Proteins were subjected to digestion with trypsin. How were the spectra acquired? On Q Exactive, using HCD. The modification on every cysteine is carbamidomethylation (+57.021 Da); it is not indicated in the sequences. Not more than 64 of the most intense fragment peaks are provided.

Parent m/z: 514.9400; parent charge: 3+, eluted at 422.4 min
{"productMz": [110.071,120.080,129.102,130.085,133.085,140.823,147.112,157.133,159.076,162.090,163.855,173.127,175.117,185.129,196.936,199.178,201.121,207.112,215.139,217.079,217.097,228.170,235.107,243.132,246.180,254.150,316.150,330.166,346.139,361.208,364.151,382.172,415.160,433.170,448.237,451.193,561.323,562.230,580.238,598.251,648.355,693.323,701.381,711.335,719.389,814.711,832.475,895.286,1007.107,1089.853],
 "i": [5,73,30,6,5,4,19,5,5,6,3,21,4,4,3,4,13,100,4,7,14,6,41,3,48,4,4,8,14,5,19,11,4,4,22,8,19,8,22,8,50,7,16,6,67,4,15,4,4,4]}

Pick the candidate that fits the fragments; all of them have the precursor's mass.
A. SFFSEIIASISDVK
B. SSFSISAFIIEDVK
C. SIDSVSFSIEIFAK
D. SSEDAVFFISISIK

A, sequence SFFSEIIASISDVK. Totals of matched b and y ions: 12 for A, 3 for B, 3 for C and 1 for D.

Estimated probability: 99%
What each peak is:
- 147.112: y1
- 246.180: y2
- 361.208: y3
- 448.237: y4
- 561.323: y5
- 648.355: y6
- 719.389: y7
- 832.475: y8
- 235.107: b2
- 382.172: b3
- 598.251: b5
- 711.335: b6
- 129.102: y1-H2O
- 130.085: y1-NH3
- 228.170: y2-H2O
- 701.381: y7-H2O
- 217.097: b2-H2O
- 451.193: b4-H2O
- 580.238: b5-H2O
- 693.323: b6-H2O
- 207.112: a2
- 157.133: int IA-CO
- 159.076: int AS
- 173.127: int SI-CO
- 185.129: int IA
- 201.121: int SI
- 215.139: int EI-CO
- 217.079: int SE
- 243.132: int EI
- 316.150: int ISD
- 330.166: int SEI
- 346.139: int FSE-H2O
- 364.151: int FSE
- 120.080: immonium F